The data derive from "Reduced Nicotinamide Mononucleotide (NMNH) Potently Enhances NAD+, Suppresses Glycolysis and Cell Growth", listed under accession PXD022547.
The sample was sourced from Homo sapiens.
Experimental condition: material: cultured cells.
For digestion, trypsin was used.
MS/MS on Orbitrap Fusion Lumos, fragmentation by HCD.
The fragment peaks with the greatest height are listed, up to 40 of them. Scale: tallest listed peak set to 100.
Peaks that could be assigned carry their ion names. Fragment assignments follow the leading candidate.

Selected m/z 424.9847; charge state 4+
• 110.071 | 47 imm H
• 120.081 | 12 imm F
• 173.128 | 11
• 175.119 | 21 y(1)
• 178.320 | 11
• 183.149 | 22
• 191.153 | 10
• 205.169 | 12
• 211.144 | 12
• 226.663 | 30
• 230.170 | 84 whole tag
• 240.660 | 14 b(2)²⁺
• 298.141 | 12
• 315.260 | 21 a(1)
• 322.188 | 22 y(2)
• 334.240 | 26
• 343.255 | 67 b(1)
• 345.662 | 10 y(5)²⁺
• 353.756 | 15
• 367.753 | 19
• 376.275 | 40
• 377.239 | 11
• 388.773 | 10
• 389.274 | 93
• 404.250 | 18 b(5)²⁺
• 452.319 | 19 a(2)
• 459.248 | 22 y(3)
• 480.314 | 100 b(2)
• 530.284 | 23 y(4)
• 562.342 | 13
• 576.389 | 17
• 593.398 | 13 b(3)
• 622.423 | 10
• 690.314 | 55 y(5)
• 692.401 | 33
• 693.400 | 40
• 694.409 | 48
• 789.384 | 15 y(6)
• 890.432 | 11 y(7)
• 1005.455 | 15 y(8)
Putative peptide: [TMT6plex]-LHIVDTVC[Carbamidomethyl]AHFR - 99%
Modified residues: a TMT 6/10/11-plex tag on the N-terminus and carbamidomethylation on C8; Chemical formula: C73[13C]4H122N21[15N]O19S; Theoretical neutral mass: 1695.9082 Da; Share of listed intensity explained: 54%; Bonds covered: 11 of 11; Source protein: Chloride intracellular channel protein 3 (CLIC3, O95833); Protein positions: 180-191; Precursor neutral mass: 1695.910 Da; Order taken from the database: none